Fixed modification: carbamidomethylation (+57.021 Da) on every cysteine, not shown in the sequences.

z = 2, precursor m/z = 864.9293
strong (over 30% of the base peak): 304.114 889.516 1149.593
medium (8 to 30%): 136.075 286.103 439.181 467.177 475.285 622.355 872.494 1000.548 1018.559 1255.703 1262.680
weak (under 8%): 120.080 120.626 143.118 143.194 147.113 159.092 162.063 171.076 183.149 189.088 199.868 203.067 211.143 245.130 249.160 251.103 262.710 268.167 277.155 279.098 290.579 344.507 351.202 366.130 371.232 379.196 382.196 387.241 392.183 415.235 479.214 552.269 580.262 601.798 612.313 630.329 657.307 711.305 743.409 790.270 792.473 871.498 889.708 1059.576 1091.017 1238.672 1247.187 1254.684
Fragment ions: 147.11 (y1 +K), 475.29 (y4 +SQL), 622.36 (y5 +F), 889.52 (y8 +PGI), 1018.56 (y9 +E), 1149.59 (y10 +M), 1262.68 (y11 +I), 189.09 (b2 +TS), 304.11 (b3 +D), 467.18 (b4 +Y), 580.26 (b5 +I), 711.31 (b6 +M), 371.23 (y3-NH3), 871.50 (y8-H2O), 872.49 (y8-NH3), 1000.55 (y9-H2O), 171.08 (b2-H2O), 286.10 (b3-H2O), 439.18 (a4), 552.27 (a5), 203.07 (int(SD)), 249.16 (int(YI-CO)), 251.10 (int(DY-CO)), 268.17 (int(PGI)), 277.16 (int(YI)), 279.10 (int(DY)), 366.13 (int(SDY)), 392.18 (int(DYI)), 415.24 (int(PGIF)), 479.21 (int(SDYI)), 630.33 (int(PGIFSQ)), 120.08 (imm. F), 136.08 (imm. Y)
Best hit: TSDYIMEPGIFSQLK, 0.99
Elemental formula: C78H121N17O25S; Calculated mass: 1727.8440 Da; Intensity explained: 83%; Cleavages seen: 9 of 14; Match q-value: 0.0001; Protein match: Negative elongation factor D (LOC113496539, A0A7E5VTC6); Location: 44-58; Species: Trichoplusia ni; Neutral mass: 1727.844 Da

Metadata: Species in the dataset: Spodoptera frugiperda and Trichoplusia ni. Experimental condition: strain: High Five; material: cells; extract: tryptic peptides, high pH reversed-phase prefractionated; method: MaxQuant Andromeda peak list, HCD FTMS. Digestion: trypsin. The software merged each recognised isotope cluster into one peak at charge 1.